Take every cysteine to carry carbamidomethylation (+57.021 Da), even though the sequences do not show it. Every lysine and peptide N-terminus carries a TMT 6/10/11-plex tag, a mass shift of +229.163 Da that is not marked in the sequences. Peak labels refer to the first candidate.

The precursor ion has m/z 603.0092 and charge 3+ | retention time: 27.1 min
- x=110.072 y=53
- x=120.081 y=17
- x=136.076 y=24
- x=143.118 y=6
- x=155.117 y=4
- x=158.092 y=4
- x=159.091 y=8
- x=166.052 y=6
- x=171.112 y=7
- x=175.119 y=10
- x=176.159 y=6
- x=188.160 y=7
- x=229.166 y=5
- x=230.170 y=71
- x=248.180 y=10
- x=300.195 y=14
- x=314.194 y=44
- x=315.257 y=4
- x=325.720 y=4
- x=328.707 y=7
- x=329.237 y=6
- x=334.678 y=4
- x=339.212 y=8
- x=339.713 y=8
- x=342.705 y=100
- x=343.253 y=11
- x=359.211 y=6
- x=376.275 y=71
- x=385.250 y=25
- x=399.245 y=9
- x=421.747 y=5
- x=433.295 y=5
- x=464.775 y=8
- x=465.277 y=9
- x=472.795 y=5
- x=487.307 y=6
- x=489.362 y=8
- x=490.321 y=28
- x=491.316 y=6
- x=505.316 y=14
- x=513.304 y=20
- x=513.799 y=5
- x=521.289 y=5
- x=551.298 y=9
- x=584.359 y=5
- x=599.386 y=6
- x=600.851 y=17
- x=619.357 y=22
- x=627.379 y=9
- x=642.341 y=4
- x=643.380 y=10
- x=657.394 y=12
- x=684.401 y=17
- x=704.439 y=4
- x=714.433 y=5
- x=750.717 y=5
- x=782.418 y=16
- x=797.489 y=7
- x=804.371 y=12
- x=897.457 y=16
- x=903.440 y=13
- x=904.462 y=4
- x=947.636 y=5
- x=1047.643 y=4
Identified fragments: H immonium (110.072), F immonium (120.081), Y immonium (136.076), internal GI-CO (143.118), internal GI (171.112), intact tag (230.170), b3++ (314.194), a1+ (315.257), b4++ (342.705), b1+ (343.253), y1+ (376.275), b5++ (399.245), y2-H2O+ (487.307), b2+ (490.321), y2+ (505.316), b7++ (513.304), a3+ (599.386), y3+ (619.357), b3+ (627.379), b4+ (684.401), y4+ (782.418), b5+ (797.489), y5+ (897.457)
Interpretation: LFHGILDYNEK (0.99)
PTMs: only the fixed ones; Intensity explained: 65%; Bonds covered: 10 of 10; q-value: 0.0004; From protein: Phytanoyl-CoA dioxygenase, peroxisomal (PHYH, A0A8V0XTN6); Position in protein: 315-325; Order taken from the database: none

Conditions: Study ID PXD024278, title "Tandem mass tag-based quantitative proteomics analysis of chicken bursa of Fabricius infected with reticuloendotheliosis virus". The biological source of the sample is Gallus gallus. Recorded for this sample: strain: specific-pathogen-free chicken; material: bursa of Fabricius; fraction: 5. For digestion, trypsin was used. Instrument used: Q Exactive Plus. Fragmentation used: HCD.